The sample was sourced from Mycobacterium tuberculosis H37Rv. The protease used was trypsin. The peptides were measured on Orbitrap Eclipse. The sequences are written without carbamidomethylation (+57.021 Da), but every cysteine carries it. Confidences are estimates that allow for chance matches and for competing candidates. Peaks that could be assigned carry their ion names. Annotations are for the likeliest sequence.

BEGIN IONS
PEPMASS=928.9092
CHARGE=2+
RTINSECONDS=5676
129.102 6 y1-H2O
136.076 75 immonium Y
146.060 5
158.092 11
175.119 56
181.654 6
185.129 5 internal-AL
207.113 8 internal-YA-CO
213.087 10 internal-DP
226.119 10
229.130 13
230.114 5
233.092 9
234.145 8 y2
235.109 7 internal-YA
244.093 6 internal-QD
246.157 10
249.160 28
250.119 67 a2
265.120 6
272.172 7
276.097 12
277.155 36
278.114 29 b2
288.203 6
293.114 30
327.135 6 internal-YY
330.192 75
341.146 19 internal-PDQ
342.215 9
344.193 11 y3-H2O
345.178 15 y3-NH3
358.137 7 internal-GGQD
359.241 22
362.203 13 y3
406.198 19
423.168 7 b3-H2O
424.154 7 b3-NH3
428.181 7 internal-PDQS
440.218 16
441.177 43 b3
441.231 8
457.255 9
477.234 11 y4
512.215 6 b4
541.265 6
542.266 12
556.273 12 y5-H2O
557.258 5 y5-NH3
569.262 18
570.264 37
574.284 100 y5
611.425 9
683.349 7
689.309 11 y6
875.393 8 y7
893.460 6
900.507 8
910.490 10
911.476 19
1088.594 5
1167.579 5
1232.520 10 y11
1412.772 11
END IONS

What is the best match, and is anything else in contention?
NYYALGGQDWDPDQSK, confident

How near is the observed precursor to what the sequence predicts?
Taking 928.9079 as the calculated m/z, the error equals +1.4 ppm.

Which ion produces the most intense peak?
m/z 574.284 corresponds to y5, i.e. the last 5 residues (PDQSK), charge 1+.

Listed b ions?
b2, b3 and b4.